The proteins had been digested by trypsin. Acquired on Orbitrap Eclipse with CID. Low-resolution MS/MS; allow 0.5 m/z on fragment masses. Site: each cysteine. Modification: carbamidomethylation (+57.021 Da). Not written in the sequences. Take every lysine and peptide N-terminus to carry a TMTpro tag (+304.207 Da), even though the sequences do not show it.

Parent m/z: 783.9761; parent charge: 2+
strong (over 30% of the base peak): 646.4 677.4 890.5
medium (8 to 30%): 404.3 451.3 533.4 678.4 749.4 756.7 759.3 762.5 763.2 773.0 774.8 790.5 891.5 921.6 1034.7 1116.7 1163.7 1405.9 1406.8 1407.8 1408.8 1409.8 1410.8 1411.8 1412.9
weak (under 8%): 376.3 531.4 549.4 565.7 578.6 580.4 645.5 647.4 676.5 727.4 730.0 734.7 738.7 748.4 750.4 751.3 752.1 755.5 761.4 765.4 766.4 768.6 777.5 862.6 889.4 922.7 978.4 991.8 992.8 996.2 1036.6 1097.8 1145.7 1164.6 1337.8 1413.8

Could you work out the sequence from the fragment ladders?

Neutral mass 1565.938 Da (precursor m/z 783.9761, 2+).

y series, C-terminal residue first, counted from water plus a proton (19.018):
y1 451.3: +432.3 = K(+304.21)
y2 580.4: +129.1 = E
y3 677.4: +97.0 = P
y4 790.5: +113.1 = L/I
y5 921.6: +131.1 = M
y6 1034.7: +113.1 = L/I
y7 1163.7: +129.0 = E
From the final y ion to the whole peptide (MH+): 403.2 = V with the terminal +304.21

Reading from the N-terminal end, the b series starts at a proton (1.007):
b1 404.3: +403.3 = V with the terminal +304.21
b2 533.4: +129.1 = E
b3 646.4: +113.0 = L/I
b4 777.5: +131.1 = M
b5 890.5: +113.0 = L/I
b7 1116.7: +226.2 = possibly E + P, or L/I + L/I
Last b -> MH+ - H2O (whole peptide): 432.2 = K(+304.21)

The peptide that matches is VELMLPEK, with a calculated mass of 1565.935 Da. Note that the steps do not separate L from I.

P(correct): 0.99
Annotation: 451.3 (y(1)) | 580.4 (y(2)) | 677.4 (y(3)) | 790.5 (y(4)) | 921.6 (y(5)) | 1034.7 (y(6)) | 1163.7 (y(7)) | 404.3 (b(1)) | 533.4 (b(2)) | 646.4 (b(3)) | 777.5 (b(4)) | 890.5 (b(5)) | 1116.7 (b(7)) | 1145.7 (y(7)-H2O) | 376.3 (a(1)) | 749.4 (a(4)) | 862.6 (a(5)) | 774.8 (parent-H2O²⁺) | 647.4 (b(3) 13C) | 678.4 (y(3) 13C) | 891.5 (b(5) 13C) | 922.7 (y(5) 13C) | 1164.6 (y(7) 13C)